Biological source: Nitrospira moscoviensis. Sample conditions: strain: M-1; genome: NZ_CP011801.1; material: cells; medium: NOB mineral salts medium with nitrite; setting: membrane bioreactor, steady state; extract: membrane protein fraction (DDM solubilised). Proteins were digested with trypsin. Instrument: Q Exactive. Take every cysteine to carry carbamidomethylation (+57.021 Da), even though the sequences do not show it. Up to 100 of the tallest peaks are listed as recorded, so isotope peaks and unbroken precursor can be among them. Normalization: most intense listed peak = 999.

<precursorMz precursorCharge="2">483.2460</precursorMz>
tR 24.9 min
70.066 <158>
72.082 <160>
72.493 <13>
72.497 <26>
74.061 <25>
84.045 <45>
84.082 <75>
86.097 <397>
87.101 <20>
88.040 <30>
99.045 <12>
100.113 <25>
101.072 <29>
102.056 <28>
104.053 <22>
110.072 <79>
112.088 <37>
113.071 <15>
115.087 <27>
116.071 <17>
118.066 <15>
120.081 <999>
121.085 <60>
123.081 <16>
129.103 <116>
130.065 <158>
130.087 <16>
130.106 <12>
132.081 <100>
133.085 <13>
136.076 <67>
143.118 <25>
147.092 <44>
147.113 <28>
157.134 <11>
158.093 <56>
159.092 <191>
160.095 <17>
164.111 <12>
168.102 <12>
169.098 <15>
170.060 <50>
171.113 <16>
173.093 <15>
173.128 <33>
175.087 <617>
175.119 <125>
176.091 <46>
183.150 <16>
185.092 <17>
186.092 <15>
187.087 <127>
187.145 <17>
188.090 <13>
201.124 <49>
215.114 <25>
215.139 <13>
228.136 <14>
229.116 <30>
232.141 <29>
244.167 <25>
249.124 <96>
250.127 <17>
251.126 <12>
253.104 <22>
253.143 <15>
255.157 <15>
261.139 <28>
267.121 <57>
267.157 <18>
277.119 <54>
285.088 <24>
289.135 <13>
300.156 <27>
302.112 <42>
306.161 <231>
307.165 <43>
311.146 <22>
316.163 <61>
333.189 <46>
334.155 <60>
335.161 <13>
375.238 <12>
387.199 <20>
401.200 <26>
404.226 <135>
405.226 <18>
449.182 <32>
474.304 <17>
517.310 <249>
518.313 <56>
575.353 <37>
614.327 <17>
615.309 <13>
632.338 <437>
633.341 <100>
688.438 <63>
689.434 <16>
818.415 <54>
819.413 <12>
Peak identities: 74.06 imm(T); 86.10 imm(L/I); 87.10 imm(L/I) M+1; 88.04 imm(D); 112.09 imm(R-NH3); 120.08 imm(F); 121.09 imm(F) M+1; 158.09 y1-NH3; 159.09 imm(W); 160.10 imm(W) M+1; 173.09 int(AT); 175.12 y1; 201.12 int(DL-CO); 215.11 y2-NH3; 229.12 int(DL); 232.14 y2; 300.16 int(DLA); 302.11 int(WD); 306.16 a2; 307.17 a2 M+1; 316.16 y3-NH3; 333.19 y3; 334.16 b2; 335.16 b2 M+1; 387.20 y4-NH3; 401.20 y7-NH3^2+; 404.23 y4; 405.23 y4 M+1; 449.18 b3; 517.31 y5; 518.31 y5 M+1; 614.33 y6-H2O; 615.31 y6-NH3; 632.34 y6; 633.34 y6 M+1; 818.42 y7; 819.41 y7 M+1
Peptide candidates:
* FWDLATGR [0.99]
Cleavages seen: 7 of 7
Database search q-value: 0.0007
Protein match: Uncharacterized protein (NITMOv2_3628, A0A0K2GGD6)
Position in protein: 315-322
Order not shown by the fragments: none
Probable second peptide in the scan: FELTVTVR, charge 2, m/z 482.78; its peaks: 277.12 b2; 375.24 y3; 474.30 y4; 575.35 y5; 688.44 y6